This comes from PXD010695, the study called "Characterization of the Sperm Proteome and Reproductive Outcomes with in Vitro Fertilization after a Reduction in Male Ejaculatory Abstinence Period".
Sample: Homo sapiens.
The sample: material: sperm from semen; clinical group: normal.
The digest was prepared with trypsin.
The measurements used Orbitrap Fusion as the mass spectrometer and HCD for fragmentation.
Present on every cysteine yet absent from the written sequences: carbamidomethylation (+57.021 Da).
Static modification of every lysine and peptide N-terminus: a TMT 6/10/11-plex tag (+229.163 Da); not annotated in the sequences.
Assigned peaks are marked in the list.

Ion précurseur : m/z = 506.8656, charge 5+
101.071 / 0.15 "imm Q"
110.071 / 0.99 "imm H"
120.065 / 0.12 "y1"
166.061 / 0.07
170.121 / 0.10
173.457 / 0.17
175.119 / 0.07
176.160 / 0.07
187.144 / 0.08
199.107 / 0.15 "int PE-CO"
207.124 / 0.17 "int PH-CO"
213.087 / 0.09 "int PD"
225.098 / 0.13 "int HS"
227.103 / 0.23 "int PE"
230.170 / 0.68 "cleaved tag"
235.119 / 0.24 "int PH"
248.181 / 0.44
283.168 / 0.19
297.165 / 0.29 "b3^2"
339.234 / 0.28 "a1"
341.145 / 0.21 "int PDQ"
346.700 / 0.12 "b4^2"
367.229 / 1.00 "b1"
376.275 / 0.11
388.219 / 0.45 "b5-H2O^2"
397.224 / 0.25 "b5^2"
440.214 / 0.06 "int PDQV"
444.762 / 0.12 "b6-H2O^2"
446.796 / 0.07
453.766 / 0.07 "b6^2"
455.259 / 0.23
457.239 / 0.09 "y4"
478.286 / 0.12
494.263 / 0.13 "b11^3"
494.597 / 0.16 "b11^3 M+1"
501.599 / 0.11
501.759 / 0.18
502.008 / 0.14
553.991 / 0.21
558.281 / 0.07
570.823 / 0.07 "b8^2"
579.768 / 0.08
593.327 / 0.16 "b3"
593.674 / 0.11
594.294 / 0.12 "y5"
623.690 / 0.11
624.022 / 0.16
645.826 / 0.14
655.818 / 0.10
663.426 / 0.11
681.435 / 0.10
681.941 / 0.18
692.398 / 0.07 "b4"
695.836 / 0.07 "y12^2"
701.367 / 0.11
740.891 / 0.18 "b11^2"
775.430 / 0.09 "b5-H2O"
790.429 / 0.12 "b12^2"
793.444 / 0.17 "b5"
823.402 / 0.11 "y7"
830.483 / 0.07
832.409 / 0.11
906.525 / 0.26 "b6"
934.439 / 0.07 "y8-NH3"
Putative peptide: HPEVTLPHPDQVQTQHSHLT
Chance of being right: 99%
Could also be: -
Formula: C108[13C]4H173N32[15N]O34
Monoisotopic mass: 2529.2927 Da
Matched intensity: 67%
Backbone bonds with an ion: 12 of 19
Neutral mass: 2529.292 Da
Peptide ends: one end was not made by the enzyme